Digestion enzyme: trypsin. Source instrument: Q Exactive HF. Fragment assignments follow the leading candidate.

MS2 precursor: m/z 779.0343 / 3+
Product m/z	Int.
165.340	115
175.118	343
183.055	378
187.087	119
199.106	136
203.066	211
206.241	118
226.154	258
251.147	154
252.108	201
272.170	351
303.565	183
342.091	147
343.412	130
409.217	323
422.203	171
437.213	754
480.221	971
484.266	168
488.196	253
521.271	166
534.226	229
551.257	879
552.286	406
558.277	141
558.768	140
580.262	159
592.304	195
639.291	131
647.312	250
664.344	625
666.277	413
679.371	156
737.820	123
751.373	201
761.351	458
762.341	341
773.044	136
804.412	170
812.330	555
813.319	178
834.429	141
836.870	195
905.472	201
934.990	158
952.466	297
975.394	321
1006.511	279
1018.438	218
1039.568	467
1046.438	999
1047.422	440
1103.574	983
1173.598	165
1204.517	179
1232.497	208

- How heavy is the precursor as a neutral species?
  2334.081 Da, obtained as 3 × (m/z − 1.00728).

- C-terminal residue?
  K, lysine.

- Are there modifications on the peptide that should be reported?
  Yes. On the peptide: propionamide on C3 and oxidation on M18.

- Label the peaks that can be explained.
  422.203 (y4), 521.271 (y5 +V), 592.304 (y6 +A), 834.429 (y8 +EI), 905.472 (y9 +A), 1006.511 (y10 +T), 1103.574 (y11 +P), 552.286 (y11 2+), 251.147 (b2 +HL), 812.330 (b7), 975.394 (b8 +Y), 488.196 (b8 2+), 1046.438 (b9 +A), 1232.497 (b10 +W), 409.217 (y8-NH3 2+), 1039.568 (y11-CH4SO), 1018.438 (a9)

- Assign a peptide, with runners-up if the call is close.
  HLC(+71.04)GDTNYAWPTAEIAVM(+15.99)GAK
Confidence: 99%

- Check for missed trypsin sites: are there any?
  Missed sites: 0.